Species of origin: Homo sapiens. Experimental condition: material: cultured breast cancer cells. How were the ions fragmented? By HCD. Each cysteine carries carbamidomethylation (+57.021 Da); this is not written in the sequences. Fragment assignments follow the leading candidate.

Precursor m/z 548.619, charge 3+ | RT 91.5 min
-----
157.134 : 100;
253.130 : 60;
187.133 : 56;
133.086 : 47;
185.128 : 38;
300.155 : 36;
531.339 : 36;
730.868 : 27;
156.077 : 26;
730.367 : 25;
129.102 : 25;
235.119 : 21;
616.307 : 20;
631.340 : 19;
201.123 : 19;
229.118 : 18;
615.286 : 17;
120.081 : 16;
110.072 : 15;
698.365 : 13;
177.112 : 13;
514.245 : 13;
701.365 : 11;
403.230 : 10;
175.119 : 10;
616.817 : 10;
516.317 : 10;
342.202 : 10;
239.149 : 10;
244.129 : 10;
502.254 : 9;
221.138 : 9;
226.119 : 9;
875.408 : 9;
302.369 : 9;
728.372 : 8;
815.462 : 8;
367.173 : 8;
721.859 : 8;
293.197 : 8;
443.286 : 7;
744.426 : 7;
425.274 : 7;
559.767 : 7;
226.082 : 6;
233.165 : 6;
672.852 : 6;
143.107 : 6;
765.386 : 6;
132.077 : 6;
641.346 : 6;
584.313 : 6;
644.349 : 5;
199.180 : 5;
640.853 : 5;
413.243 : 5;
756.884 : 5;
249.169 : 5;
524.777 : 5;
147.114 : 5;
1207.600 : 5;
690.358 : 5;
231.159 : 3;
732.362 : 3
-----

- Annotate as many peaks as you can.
  156.077 is y1; 253.130 is y2; 367.173 is y3; 514.245 is y4; 615.286 is y5; 728.372 is y6; 875.408 is y7; 502.254 is y8^2; 559.767 is y9^2; 616.307 is y10^2; 672.852 is y11^2; 730.367 is y12^2; 185.128 is b2; 300.155 is b3; 413.243 is b4; 641.346 is b6; 235.119 is y2-18; 584.313 is y10-64^2; 640.853 is y11-64^2; 698.365 is y12-64^2; 721.859 is y12-17^2; 157.134 is a2; 201.123 is LD-28 internal; 229.118 is LD internal; 244.129 is DK internal; 342.202 is LDL internal; 110.072 is H immonium; 120.081 is F immonium; 730.868 is y12^2 isotope

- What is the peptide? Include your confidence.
  ALDLLDKM(ox)LTFNPH (0.99)

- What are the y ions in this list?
  y1, y2, y3, y4, y5, y6, y7, y8, y9, y10, y11 and y12.

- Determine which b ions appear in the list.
  b2, b3, b4 and b6.